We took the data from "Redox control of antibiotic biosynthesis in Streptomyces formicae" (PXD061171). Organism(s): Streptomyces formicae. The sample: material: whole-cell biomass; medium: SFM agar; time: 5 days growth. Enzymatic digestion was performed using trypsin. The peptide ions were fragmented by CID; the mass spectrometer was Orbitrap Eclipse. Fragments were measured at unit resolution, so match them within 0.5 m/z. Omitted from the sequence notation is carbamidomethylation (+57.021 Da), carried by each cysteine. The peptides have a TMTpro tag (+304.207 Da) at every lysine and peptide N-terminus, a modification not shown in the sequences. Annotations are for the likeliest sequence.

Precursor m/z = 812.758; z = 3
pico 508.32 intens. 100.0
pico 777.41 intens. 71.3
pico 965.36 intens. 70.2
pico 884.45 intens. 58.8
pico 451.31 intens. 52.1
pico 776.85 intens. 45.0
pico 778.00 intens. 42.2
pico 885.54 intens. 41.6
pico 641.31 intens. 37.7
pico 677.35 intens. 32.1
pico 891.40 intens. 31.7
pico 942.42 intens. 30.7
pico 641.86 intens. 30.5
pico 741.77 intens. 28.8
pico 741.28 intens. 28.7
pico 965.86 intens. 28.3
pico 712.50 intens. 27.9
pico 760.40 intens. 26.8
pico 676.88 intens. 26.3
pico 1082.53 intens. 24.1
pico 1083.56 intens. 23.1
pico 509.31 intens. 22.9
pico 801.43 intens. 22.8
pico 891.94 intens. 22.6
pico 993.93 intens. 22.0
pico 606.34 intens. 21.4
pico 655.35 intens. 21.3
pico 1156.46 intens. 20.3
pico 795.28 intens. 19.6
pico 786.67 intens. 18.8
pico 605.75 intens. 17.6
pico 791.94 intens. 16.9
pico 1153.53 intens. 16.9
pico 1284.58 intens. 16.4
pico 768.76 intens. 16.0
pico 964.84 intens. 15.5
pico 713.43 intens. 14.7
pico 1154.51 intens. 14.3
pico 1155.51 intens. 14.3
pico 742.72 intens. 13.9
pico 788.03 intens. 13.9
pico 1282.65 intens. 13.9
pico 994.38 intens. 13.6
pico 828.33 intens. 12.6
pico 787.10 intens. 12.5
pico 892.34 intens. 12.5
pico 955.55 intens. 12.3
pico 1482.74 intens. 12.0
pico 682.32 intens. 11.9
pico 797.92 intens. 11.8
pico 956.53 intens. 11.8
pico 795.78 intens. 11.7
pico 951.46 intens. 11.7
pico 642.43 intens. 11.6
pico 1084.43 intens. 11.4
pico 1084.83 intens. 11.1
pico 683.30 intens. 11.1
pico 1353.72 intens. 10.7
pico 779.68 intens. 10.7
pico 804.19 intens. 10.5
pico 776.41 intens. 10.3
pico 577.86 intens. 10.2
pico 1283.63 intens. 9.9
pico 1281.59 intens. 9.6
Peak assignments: 451.31 is y1 | 508.32 is y2 | 509.31 is y2 13C | 641.31 is b11²⁺ | 655.35 is y3 | 677.35 is b12²⁺ | 712.50 is y4 | 713.43 is y4 13C | 741.28 is b13²⁺ | 776.85 is b14²⁺ | 884.45 is y6 | 891.40 is b17²⁺ | 955.55 is y7 | 965.36 is b18²⁺ | 993.93 is b19²⁺ | 1082.53 is b8 | 1153.53 is b9 | 1154.51 is b9 13C | 1281.59 is b11
Leading candidate: FSQSTAGVAGAAEAGDGFGK
Reliability: confident, 99%
Not ruled out: none close
Organism: Streptomyces formicae; Neutral mass: 2435.252 Da; Order not fixed by the main ion series: F1-V8, G10-A11, G15-D16